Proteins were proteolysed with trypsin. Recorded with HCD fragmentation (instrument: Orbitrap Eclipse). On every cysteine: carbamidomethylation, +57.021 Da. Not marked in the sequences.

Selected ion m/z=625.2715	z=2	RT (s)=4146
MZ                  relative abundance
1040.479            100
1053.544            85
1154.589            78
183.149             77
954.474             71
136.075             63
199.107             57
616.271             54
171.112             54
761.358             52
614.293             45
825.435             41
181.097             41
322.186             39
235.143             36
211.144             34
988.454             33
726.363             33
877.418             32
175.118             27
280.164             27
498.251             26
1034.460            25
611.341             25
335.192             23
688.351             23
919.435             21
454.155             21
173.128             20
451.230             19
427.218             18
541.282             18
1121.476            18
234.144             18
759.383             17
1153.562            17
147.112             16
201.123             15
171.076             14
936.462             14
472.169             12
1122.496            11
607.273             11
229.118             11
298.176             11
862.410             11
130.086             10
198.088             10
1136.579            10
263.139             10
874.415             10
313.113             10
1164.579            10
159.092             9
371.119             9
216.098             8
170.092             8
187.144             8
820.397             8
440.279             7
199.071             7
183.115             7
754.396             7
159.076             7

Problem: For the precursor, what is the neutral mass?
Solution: Applying (m/z − 1.00728) × 2 yields 1248.528 Da.

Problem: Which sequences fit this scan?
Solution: QSDGTFYEFR - probable

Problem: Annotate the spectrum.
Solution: 136.075 -> imm Y, 175.118 -> y(1), 198.088 -> b(2)-H2O, 199.071 -> b(2)-NH3, 216.098 -> b(2), 313.113 -> b(3)-H2O, 322.186 -> y(2), 371.119 -> b(4)-NH3, 451.230 -> y(3), 472.169 -> b(5)-NH3, 614.293 -> y(4), 616.271 -> prec-H2O 2+, 761.358 -> y(5), 862.410 -> y(6), 919.435 -> y(7), 1034.460 -> y(8), 1121.476 -> y(9)

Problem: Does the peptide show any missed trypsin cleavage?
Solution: None present.

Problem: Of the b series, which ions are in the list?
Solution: b2.